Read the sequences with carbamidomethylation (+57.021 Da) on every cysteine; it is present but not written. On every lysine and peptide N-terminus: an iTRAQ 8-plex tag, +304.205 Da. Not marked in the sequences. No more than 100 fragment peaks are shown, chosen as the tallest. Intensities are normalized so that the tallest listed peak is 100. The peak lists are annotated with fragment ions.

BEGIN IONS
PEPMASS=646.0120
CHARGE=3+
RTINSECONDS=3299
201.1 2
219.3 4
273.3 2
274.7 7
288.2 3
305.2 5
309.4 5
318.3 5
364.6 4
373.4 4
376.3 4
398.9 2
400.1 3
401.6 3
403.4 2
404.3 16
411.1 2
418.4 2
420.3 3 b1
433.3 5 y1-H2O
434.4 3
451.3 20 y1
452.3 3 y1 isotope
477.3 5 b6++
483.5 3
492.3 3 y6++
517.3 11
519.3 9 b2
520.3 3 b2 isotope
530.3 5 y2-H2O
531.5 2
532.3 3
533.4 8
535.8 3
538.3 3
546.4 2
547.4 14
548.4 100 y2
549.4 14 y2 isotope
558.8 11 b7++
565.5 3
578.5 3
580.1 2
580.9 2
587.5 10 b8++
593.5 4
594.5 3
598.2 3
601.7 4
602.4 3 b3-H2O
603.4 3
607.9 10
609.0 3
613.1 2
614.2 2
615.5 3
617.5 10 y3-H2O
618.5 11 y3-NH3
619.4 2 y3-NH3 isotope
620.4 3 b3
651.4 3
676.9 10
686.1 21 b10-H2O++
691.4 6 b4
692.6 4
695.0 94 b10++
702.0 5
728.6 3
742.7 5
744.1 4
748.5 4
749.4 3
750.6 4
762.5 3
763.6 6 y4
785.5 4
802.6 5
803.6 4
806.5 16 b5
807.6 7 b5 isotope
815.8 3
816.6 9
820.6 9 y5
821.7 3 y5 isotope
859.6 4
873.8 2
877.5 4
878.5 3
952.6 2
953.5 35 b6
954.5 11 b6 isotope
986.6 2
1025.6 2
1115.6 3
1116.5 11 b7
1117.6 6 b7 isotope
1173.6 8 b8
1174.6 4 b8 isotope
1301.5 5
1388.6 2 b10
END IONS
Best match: DVTADFYGQSPK
Probability: 99%
Next best: none close
Modified residues: only the fixed ones
Chemical formula: C73[13C]14H134N20[15N]2O27
Theoretical neutral mass: 1935.0199 Da
Bond coverage: 10 of 11
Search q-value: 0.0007
Observed mass: 1935.014 Da
Stretches of unproven order: Q9-S10

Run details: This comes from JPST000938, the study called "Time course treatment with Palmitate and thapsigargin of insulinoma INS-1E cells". Sample from Rattus rattus. Recorded for this sample: material: INS-1E insulinoma cells; strain: INS-1E. The digesting enzyme was trypsin. Instrument and fragmentation method: LTQ Orbitrap Velos, CID. Fragment tolerance: 0.5 m/z.